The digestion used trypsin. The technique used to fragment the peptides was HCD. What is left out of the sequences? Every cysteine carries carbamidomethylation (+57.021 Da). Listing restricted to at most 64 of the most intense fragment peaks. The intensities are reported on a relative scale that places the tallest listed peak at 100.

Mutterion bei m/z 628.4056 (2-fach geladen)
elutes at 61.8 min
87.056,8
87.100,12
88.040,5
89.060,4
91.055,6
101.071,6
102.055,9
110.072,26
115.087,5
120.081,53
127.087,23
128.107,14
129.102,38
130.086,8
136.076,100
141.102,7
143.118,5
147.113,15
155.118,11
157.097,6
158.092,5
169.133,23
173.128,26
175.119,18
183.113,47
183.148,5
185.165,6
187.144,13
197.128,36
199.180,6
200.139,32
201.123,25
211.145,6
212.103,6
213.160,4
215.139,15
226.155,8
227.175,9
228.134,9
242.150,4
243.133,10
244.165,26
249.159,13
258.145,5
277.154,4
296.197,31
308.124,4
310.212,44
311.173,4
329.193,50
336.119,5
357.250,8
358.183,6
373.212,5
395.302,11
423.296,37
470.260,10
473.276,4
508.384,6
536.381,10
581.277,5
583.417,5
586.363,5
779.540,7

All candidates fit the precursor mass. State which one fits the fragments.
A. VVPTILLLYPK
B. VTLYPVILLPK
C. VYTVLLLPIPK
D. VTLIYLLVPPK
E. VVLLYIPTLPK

VTLYPVILLPK, option B.

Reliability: 99%
Peak labels: 147.113 (y1); 244.165 (y2); 357.250 (y3); 583.417 (y5); 779.540 (y7); 201.123 (b2); 129.102 (y1-H2O); 130.086 (y1-NH3); 226.155 (y2-H2O); 183.113 (b2-H2O); 296.197 (b3-H2O); 173.128 (a2); 310.212 (internal PVI); 423.296 (internal PVIL); 473.276 (internal LYPV); 536.381 (internal PVILL); 136.076 (imm. Y)